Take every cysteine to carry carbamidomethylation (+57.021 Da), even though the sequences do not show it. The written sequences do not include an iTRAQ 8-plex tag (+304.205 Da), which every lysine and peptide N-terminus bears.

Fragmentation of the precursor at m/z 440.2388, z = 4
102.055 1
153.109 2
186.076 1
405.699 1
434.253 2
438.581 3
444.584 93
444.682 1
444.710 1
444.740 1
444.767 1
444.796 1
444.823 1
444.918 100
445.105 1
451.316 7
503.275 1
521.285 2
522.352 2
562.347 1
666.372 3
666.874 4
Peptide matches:
  ESLSEEEAQK (high)
Mass error: -2.5 ppm
Backbone bonds with an ion: 3 of 9
Source protein: Arsenite-resistance protein 2 (Srrt, A0A8I6AM26)
Neutral mass: 1756.926 Da
Order not shown by the fragments: L3-Q9
Fragment annotation: 451.316: y1; 434.253: b1; 521.285: b2; 562.347: y2-NH3; 503.275: b2-H2O; 102.055: Imm-E

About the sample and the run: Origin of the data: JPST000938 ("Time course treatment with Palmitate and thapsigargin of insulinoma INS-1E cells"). Source species: Rattus rattus. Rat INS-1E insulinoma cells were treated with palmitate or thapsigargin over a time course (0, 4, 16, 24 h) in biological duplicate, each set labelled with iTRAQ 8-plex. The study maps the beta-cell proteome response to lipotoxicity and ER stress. Proteins digested, iTRAQ 8-plex labelled, pooled, fractionated by liquid chromatography (fractions each run separately), analysed by LC-MS/MS on LTQ Orbitrap Velos. The sample: material: INS-1E insulinoma cells; strain: INS-1E. Digestion was done with trypsin. MS instrument: LTQ Orbitrap Velos | fragmentation: HCD.